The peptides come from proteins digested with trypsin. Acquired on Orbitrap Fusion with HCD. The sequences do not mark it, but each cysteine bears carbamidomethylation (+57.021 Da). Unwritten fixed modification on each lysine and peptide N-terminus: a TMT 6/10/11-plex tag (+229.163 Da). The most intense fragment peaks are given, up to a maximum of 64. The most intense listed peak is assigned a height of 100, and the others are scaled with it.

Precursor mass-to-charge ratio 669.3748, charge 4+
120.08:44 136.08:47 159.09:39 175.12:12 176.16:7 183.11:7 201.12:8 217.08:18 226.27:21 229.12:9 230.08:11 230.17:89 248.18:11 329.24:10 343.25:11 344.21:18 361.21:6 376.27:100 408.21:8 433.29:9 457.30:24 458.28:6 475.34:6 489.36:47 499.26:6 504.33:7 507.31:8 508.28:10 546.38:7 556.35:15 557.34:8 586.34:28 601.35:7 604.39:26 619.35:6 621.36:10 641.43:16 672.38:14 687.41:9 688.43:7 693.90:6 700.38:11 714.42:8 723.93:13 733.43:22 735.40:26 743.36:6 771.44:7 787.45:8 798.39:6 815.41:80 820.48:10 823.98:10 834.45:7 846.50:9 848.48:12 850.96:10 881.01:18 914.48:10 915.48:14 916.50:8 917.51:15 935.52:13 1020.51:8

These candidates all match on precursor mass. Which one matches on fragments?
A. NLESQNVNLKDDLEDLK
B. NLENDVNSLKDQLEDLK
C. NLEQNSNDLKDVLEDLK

Answer: B, NLENDVNSLKDQLEDLK.

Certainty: 0.99
Explained peaks: 230.17 = tag ion | 344.21 = b1 | 376.27 = y1 | 457.30 = b2 | 489.36 = y2 | 586.34 = b3 | 601.35 = int. KDQ | 604.39 = y3 | 672.38 = a4 | 700.38 = b4 | 723.93 = y8 2+ | 733.43 = y4 | 798.39 = b5-NH3 | 815.41 = b5 | 823.98 = y10 2+ | 846.50 = y5 | 850.96 = b11 2+ | 881.01 = y11 2+ | 914.48 = b6